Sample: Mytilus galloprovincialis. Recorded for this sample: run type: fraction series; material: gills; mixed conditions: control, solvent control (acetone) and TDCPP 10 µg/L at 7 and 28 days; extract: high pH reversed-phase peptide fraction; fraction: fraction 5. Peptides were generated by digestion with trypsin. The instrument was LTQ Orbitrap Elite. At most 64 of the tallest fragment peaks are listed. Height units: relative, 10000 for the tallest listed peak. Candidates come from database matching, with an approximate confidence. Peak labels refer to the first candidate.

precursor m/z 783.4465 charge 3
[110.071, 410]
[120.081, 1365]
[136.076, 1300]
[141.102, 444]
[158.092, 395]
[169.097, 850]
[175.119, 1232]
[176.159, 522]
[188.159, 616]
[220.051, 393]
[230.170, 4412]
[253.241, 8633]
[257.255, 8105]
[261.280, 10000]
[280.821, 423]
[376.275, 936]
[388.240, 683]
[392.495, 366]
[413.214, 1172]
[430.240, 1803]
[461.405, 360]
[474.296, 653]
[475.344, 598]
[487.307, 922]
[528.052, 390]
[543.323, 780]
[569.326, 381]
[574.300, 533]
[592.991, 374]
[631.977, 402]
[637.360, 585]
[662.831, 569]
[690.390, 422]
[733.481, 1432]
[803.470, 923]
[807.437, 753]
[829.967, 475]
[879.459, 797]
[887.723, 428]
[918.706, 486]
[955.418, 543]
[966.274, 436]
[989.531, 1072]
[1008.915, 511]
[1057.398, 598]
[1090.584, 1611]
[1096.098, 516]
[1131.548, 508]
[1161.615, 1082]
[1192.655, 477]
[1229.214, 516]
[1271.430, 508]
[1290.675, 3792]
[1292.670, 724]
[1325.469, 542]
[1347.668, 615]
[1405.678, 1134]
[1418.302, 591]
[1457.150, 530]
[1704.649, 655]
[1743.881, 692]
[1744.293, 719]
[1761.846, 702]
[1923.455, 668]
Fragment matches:
175.12,y1 +R
430.24,y4 +PAS
543.32,y5 +I
690.39,y6 +F
803.47,y7 +L
989.53,y9 +GE
1090.58,y10 +T
1161.62,y11 +A
1290.68,y12 +E
1405.68,y13 +D
388.24,b2 +[TMT6plex]-TG
487.31,b3 +V
829.97,b12 2+
158.09,y1-NH3
413.21,y4-NH3
120.08,imm(F)
230.17,tag ion
Possible identities: {"[TMT6plex]-TGVVK[TMT6plex]DEATGELFIPASR": "almost certain, 99%"}
Modifications: a TMT 6/10/11-plex tag on the N-terminus and a TMT 6/10/11-plex tag on K5; Chemical formula: C99[13C]8H176N24[15N]2O32; Monoisotopic mass: 2347.3153 Da; Precursor mass error: +1.0 ppm; Bond coverage: 12 of 17; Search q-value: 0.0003; Source protein: Partner of Y14 and mago (MGAL_10B008683, A0A8B6GZU1); Position in protein: 11-28; Species: Mytilus galloprovincialis; Measured neutral mass: 2347.318 Da; Stretches of unproven order: T1-G2, V4-K5, G10-E11, P15-S17